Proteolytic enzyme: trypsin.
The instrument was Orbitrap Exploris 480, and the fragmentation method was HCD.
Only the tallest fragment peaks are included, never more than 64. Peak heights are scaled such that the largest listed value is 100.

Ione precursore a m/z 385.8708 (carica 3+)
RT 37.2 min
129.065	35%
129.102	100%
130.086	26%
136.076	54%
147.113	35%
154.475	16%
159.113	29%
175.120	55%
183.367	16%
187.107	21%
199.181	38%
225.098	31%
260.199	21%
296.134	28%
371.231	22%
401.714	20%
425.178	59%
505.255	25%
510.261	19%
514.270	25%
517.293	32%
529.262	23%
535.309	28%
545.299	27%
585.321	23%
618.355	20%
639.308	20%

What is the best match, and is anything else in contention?
SHAELTEQIK
Certainty: confident
Could also be: none close

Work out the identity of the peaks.
147.113 is y1 +K; 260.199 is y2 +I; 517.293 is y4 +EQ; 618.355 is y5 +T; 225.098 is b2 +SH; 296.134 is b3 +A; 425.178 is b4 +E; 639.308 is b6 +LT; 505.255 is b9^2+ +EQI; 129.102 is y1-H2O; 130.086 is y1-NH3; 371.231 is y3-NH3

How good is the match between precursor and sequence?
A theoretical m/z of 385.8717 puts the error at -2.2 ppm.